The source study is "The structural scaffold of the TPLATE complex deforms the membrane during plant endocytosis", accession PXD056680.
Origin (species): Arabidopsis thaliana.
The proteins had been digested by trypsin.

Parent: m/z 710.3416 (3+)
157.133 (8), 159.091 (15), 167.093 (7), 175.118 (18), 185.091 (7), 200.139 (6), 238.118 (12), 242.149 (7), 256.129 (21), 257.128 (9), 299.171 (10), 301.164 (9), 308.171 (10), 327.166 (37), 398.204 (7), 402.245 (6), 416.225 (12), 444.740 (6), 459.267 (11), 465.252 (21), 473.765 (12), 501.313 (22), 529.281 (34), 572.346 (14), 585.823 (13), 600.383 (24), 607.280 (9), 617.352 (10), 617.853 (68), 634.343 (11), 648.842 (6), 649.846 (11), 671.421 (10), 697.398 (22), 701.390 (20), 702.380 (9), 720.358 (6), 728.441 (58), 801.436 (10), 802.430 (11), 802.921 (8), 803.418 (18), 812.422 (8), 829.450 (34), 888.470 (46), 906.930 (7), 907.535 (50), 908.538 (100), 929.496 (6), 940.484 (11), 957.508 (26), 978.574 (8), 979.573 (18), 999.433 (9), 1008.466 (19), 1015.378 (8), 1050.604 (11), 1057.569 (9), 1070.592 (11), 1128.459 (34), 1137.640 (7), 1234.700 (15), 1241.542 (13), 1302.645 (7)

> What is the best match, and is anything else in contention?
IGEQFDHGDEIC[Carbamidomethyl]GAVVNIR
Confidence: secure, 99%

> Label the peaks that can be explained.
175.118: y_1, 402.245: y_3, 501.313: y_4, 600.383: y_5, 671.421: y_6, 728.441: y_7, 888.470: y_8, 444.740: y_8^2, 1302.645: y_12, 720.358: y_13^2, 1008.466: y_18^2, 1128.459: b_10, 1241.542: b_11